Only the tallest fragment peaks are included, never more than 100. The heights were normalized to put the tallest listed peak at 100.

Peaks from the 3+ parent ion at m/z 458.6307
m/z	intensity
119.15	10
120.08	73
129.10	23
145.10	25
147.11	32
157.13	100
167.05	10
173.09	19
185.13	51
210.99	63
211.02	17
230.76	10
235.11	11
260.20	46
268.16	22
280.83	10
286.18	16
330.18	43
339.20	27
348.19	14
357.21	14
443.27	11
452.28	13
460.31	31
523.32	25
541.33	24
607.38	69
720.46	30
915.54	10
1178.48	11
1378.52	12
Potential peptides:
* ALTAIALLFSILK	99%
Explained intensity: 81%
Cleavages seen: 9 of 12
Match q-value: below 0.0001
Protein match: Chromosome partition protein Smc (smc, P51834)
Residues: 1095-1107
Species: Bacillus subtilis
Ion assignments: 120.08 -> imm. F, 129.10 -> y1-18, 145.10 -> int(TA-28), 147.11 -> y1, 157.13 -> a2, 173.09 -> int(TA), 185.13 -> b2, 235.11 -> int(FS), 260.20 -> y2, 268.16 -> b3-18, 286.18 -> b3, 330.18 -> int(LFS-18), 339.20 -> b4-18, 348.19 -> int(LFS), 357.21 -> b4, 452.28 -> b5-18, 460.31 -> y4, 523.32 -> b6-18, 541.33 -> b6, 607.38 -> y5, 720.46 -> y6

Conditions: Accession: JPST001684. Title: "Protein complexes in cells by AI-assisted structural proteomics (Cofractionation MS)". organism=Bacillus subtilis subsp. subtilis str. 168. Experimental condition: strain: 168. Protease used: trypsin. Instrument | Q Exactive.